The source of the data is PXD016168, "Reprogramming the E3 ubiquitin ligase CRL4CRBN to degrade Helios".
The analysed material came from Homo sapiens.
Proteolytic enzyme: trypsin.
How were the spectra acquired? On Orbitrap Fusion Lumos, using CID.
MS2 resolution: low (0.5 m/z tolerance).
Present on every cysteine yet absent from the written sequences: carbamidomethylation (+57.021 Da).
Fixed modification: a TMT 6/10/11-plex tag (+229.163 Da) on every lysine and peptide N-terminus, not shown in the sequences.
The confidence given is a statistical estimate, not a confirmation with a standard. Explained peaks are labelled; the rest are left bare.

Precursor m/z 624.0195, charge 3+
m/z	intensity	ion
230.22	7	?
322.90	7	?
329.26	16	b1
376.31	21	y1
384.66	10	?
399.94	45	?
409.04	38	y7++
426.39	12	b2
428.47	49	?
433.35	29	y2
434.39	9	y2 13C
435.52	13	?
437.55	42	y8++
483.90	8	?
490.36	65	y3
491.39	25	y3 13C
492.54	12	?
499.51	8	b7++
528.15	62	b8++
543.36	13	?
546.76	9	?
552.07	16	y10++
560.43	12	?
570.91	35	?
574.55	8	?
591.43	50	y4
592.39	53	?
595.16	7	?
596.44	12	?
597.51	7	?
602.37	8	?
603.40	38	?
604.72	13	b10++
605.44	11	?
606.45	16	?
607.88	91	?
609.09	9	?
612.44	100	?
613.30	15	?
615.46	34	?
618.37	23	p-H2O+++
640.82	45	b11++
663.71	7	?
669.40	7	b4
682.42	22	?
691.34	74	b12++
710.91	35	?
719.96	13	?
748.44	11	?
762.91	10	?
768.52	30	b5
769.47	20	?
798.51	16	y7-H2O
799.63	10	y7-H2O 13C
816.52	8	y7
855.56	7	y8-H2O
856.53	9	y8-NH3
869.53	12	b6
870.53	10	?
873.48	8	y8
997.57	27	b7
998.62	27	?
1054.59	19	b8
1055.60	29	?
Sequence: VPQDVTQGPGATGGK (prob. 0.99)
Molecular formula: C75[13C]8H138N20[15N]2O26
Mass error: +0.3 ppm
Intensity explained: 46%
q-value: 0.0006
Protein: Zinc finger protein 444 (ZNF444, Q8N0Y2)
Protein's organism: Homo sapiens
Residues the ladder does not order: Q3-D4, P9-G10